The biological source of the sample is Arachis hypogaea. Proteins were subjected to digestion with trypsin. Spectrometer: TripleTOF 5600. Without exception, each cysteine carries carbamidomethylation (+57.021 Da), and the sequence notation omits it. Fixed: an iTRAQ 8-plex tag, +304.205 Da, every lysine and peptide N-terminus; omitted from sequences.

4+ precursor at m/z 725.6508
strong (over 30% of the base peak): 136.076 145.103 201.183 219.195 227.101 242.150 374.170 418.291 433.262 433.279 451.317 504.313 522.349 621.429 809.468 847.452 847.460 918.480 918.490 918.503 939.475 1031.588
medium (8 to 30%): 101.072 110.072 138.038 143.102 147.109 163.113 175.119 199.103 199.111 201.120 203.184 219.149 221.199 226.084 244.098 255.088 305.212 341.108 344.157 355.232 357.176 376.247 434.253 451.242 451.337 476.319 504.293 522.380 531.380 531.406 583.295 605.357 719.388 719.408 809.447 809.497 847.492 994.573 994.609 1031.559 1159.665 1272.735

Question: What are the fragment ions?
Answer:
m/z 451.317: y(1) +K
m/z 522.349: y(2) +A
m/z 621.429: y(3) +V
m/z 994.573: y(6) +PEF
m/z 433.279: b(1) +Q
m/z 504.313: b(2) +A
m/z 605.357: b(3) +T
m/z 719.408: b(4) +N
m/z 847.460: b(5) +Q
m/z 918.490: b(6) +A
m/z 1031.588: b(7) +L
m/z 1159.665: b(8) +Q
m/z 1272.735: b(9) +L
m/z 476.319: a(2)
m/z 344.157: TNQ internal
m/z 357.176: LQD internal
m/z 374.170: PEF internal
m/z 101.072: imm(Q)
m/z 136.076: imm(Y)
m/z 305.212: intact tag

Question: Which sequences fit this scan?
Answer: QATNQALQLLQDNYPEFVAK
Assignment confidence: secure, 99%

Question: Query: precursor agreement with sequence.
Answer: Error +1.4 ppm vs. calculated m/z 725.6498.